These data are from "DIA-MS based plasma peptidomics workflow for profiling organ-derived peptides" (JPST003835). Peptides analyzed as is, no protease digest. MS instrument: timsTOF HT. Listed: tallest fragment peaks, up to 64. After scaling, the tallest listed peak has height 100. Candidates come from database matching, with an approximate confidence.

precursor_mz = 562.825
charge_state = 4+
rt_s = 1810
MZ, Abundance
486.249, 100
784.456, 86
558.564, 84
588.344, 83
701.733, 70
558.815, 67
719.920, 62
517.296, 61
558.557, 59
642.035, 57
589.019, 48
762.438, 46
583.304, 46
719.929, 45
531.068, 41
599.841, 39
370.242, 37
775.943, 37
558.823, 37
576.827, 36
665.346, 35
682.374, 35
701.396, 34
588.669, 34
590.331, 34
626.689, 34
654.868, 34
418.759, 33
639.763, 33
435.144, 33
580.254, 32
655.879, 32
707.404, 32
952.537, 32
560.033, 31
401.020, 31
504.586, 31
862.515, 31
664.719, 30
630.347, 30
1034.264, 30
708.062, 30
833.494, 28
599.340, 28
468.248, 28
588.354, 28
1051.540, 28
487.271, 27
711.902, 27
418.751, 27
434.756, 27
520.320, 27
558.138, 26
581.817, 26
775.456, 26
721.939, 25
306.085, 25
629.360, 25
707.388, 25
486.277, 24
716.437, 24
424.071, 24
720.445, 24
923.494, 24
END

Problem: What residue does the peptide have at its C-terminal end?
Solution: K = lysine.

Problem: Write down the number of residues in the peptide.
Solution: Peptide length = 18 residues.

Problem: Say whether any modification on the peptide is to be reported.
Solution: Negative.

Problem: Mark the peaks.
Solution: 418.751 y6++; 599.340 y9++; 655.879 y10++; 719.920 y11++; 833.494 y13++; 588.344 y14+++; 626.689 y15+++; 707.404 y17+++; 486.249 b4; 583.304 b5; 682.374 b6; 599.841 b10++; 701.396 b17+++; 590.331 y9-H2O++; 775.456 y12-NH3++; 468.248 b4-H2O; 665.346 b6-NH3; 517.296 b9-H2O++; 762.438 b13-NH3++; 558.564 prec-NH3++++; 370.242 internal QKL; 558.815 prec-NH3++++ isotope; 701.733 b17+++ isotope

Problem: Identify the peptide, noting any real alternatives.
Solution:
  KELDPVQKLFVDKIREYK (very strong)

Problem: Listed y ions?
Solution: y6, y9, y10, y11, y13, y14, y15 and y17.

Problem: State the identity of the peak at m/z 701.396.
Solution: Ion b17+++ is the peak at m/z 701.396: the first 17 residues (KELDPVQKLFVDKIREY), charge 3+.

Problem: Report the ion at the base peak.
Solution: m/z 486.249 corresponds to b4, i.e. the first 4 residues (KELD), charge 1+.